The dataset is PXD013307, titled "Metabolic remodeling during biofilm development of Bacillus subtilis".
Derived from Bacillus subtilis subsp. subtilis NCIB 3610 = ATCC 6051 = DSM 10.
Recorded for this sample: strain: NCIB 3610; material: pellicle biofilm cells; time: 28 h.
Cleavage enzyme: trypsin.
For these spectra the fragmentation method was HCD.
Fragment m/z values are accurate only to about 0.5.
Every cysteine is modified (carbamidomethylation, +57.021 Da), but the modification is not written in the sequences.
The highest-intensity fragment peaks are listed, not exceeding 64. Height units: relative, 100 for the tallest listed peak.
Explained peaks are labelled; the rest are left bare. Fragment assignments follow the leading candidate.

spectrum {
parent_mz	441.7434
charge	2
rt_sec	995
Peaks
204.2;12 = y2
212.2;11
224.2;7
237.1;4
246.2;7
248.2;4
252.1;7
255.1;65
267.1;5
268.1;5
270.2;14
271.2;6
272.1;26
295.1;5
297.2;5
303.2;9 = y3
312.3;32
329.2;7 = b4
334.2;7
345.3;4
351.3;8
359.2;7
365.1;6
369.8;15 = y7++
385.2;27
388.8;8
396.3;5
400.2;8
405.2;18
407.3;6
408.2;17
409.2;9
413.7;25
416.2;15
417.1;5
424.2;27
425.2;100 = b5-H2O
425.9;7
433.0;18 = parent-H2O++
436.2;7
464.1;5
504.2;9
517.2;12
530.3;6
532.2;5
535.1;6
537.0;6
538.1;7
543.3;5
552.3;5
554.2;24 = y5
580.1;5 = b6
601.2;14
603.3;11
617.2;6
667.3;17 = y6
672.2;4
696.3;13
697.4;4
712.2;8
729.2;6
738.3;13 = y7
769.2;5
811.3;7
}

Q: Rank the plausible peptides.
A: GSAINHVGK, probability 0.99

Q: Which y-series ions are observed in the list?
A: y2, y3, y5, y6 and y7.

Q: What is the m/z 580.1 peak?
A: The signal at m/z 580.1 is annotated b6: the first 6 residues (GSAINH), charge 1+.

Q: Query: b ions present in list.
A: b4 and b6.